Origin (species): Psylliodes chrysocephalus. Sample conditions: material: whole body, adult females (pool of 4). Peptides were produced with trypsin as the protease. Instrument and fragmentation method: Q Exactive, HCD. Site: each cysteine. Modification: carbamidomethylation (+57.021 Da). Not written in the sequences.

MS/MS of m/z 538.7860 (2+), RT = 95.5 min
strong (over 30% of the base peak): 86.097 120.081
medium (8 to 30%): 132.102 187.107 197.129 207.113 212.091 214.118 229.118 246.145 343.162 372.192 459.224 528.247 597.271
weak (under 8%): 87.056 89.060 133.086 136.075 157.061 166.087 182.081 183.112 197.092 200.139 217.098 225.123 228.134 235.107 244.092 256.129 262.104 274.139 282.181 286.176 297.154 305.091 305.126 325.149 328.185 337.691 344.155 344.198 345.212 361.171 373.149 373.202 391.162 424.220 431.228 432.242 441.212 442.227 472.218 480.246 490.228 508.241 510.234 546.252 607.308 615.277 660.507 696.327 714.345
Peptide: [Gln->pyro-Glu]-QIFSSSVVNI (near certain, 99%)
Molecular formula: C49H77N11O16 | Calculated mass: 1075.5550 Da | Backbone bonds with an ion: 7 of 9 | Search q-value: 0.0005 | Species: Psylliodes chrysocephalus
Peak labels: imm(L/I) (86.097); imm(N) (87.056); imm(F) (120.081); y1 (132.102); int(SV) (187.107); a2 (197.129); b2-18 (207.113); int(VN) (214.118); int(FS-18) (217.098); b2 (225.123); y2-18 (228.134); y2-17 (229.118); int(FS) (235.107); int(SSS-18) (244.092); y2 (246.145); int(SSV-18) (256.129); int(SSS) (262.104); int(SSV) (274.139); int(SVV) (286.176); y3-17 (328.185); a3 (344.198); y3 (345.212); int(SSSV) (361.171); b3 (372.192); a4 (431.228); b4-18 (441.212); b4 (459.224); b5-18 (528.247); b5 (546.252); b6-18 (615.277); b7-18 (714.345)